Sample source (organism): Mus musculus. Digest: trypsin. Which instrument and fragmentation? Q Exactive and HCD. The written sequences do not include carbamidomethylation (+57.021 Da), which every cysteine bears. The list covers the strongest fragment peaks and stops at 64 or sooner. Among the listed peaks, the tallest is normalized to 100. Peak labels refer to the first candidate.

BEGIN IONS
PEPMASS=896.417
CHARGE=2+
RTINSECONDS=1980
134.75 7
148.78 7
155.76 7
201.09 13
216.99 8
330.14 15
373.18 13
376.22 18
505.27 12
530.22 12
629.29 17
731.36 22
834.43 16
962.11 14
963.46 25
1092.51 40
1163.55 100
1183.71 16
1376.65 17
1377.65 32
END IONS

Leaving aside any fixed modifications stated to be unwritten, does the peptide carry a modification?
No, nothing to report.

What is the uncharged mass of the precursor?
It comes to 1790.819 Da, via (m/z − 1.00728) × 2.

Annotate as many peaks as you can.
376.22 is y3 +TQK | 505.27 is y4 +E | 834.43 is y7 +SEL | 963.46 is y8 +E | 1092.51 is y9 +E | 1163.55 is y10 +A | 1376.65 is y12 +NV | 201.09 is b2 +AE | 530.22 is b5 +SQN | 629.29 is b6 +V | 330.14 is internal SQN

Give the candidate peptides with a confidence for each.
AESQNVAEESELETQK (confidence 0.99)

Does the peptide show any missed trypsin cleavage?
None were missed.

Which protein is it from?
WD repeat-containing protein 44 (Wdr44, Q6NVE8), residues 124 to 139.